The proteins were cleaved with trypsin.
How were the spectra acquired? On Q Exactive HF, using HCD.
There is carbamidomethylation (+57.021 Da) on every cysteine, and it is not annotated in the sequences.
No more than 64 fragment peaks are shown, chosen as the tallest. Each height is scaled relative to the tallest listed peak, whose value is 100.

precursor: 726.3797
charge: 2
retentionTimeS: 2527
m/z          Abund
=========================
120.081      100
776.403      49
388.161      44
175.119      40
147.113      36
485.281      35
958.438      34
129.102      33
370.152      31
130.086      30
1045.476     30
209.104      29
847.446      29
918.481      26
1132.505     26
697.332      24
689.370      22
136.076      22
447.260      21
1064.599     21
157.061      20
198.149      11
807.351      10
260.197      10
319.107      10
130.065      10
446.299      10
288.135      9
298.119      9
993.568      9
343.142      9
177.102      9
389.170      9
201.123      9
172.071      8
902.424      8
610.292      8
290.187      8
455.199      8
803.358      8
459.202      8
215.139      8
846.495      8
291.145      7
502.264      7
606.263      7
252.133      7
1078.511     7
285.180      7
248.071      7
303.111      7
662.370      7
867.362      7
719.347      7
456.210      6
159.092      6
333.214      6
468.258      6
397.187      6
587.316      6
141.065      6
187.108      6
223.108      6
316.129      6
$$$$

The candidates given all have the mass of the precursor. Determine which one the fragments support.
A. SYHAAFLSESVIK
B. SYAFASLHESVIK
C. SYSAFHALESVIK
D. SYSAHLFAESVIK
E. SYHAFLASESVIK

E

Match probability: 99%
Fragment annotation: immonium F at 120.08; y1-H2O at 129.10; y1-NH3 at 130.09; immonium Y at 136.08; y1 at 147.11; a2 at 223.11; y2 at 260.20; b3-H2O at 370.15; b3 at 388.16; y4 at 446.30; b4 at 459.20; b5 at 606.26; y6 at 662.37; b6 at 719.35; y8 at 846.50; y9 at 993.57; y10 at 1064.60